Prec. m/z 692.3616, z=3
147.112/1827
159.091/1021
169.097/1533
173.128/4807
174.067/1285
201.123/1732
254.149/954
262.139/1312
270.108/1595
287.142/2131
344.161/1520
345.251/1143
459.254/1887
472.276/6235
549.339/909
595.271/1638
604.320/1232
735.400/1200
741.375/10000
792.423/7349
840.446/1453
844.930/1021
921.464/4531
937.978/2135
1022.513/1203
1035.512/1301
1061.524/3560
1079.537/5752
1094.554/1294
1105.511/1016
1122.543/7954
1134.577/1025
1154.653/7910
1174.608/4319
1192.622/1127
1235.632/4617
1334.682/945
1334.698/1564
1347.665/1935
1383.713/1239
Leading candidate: SLSVFHHWQIVPGDPLDK
Confidence in the match: 0.90
Mods: none
Calculated mass: 2074.0636 Da
Precursor mass error: -0.3 ppm
Explained intensity: 49%
Bond coverage: 8 of 17
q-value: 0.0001
From protein: 116 kDa U5 small nuclear ribonucleoprotein component (EFTUD2, Q15029)
Specificity: one end was not made by the enzyme
Residues the ladder does not order: S1-L2, S3-V4, F5-Q9, P12-D14, P15-L16
Assigned peaks: {"y7": 741.375, "b9": 1122.543, "y4": 472.276, "a2": 173.128, "b10": 1235.632, "y16^2": 937.978, "y1": 147.112, "b2": 201.123, "internal PGDPLD": 595.271, "internal PGD": 270.108, "b11": 1334.698, "y8": 840.446, "y2": 262.139, "a9": 1094.554, "Imm-W": 159.091, "y14^2": 844.930, "b9-NH3": 1105.511, "internal VPG": 254.149}

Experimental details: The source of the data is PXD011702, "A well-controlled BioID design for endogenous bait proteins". Biological source: Homo sapiens. Sample details: strain: HCT116; material: cells; treatment: doxorubicin and biotin; dose: doxorubicin 1 µM; biotin 50 µM; time: 24 h; medium: McCoy's 5A with dialyzed FBS; extract: streptavidin enrichment of biotinylated proteins. The digest was prepared with trypsin. Instrument | Q Exactive. Note that fragments of known charge are reported as if singly charged.